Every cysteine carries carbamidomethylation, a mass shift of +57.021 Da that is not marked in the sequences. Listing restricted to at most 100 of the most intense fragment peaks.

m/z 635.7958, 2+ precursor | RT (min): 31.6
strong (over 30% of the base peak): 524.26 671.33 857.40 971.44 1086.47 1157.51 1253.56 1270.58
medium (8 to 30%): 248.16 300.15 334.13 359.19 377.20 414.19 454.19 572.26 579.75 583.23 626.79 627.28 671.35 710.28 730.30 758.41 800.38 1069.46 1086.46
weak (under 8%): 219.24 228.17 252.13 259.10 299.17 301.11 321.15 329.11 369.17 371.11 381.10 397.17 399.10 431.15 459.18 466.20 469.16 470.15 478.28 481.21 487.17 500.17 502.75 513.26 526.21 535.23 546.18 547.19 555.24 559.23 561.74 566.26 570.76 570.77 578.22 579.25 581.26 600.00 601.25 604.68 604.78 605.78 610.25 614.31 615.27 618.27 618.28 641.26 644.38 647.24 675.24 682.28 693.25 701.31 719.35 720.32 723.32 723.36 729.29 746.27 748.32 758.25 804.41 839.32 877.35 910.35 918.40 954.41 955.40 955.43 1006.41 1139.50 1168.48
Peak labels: y(2)+ = 248.16, b(3)+ = 300.15, int(GEF) = 334.13, y(3)-H2O+ = 359.19, y(3)+ = 377.20, b(4)-NH3+ = 397.17, b(4)+ = 414.19, b(5)-NH3+ = 454.19, int(GEFF) = 481.21, y(4)+ = 524.26, y(9)-NH3++ = 535.23, y(10)-NH3++ = 570.76, y(10)++ = 579.25, b(6)-NH3+ = 583.23, precursor-H2O++ = 626.79, precursor-NH3++ = 627.28, y(5)+ = 671.33, b(7)-NH3+ = 730.30, y(6)+ = 800.38, y(7)+ = 857.40, b(8)-NH3+ = 877.35, y(8)-NH3+ = 954.41, y(8)+ = 971.44, b(9)-NH3+ = 1006.41, y(9)-NH3+ = 1069.46, y(9)+ = 1086.47, y(10)-H2O+ = 1139.50, y(10)+ = 1157.51, precursor+ = 1270.58
Rank 1: IADNGEFFETK
Probability: 99%
Formula: C57H83N13O20
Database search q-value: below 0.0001
Neutral mass: 1269.577 Da
Order taken from the database: T10-K11

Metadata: The proteins underwent trypsin digestion.